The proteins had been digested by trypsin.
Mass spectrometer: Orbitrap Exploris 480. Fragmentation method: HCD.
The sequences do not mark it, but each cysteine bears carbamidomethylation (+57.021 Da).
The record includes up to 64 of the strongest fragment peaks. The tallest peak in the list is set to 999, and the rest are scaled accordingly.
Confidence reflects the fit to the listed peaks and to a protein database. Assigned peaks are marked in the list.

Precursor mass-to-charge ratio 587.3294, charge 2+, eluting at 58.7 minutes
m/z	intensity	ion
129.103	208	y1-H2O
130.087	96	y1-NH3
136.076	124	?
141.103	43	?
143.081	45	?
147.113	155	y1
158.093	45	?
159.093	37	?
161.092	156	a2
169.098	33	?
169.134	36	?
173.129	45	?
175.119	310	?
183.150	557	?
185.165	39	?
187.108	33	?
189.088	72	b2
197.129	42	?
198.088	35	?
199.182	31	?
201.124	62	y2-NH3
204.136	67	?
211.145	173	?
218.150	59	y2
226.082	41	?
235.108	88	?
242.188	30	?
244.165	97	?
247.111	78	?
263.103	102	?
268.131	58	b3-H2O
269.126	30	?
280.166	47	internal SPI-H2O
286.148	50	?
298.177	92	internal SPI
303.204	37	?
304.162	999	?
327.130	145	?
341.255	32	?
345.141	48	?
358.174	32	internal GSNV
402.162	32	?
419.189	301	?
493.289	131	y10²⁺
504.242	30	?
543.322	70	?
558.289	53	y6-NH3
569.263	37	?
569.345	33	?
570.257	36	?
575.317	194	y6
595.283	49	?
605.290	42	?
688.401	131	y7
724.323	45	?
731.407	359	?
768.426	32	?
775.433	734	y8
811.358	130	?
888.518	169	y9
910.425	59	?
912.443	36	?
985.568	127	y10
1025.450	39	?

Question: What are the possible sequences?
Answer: TSPISLGSNVAK, probability 99%

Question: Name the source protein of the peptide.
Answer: GCS light chain (A0A8R1WJP3), residues 168 to 179.

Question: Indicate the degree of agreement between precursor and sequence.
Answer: Against the calculated m/z of 587.3273, the error is +3.5 ppm.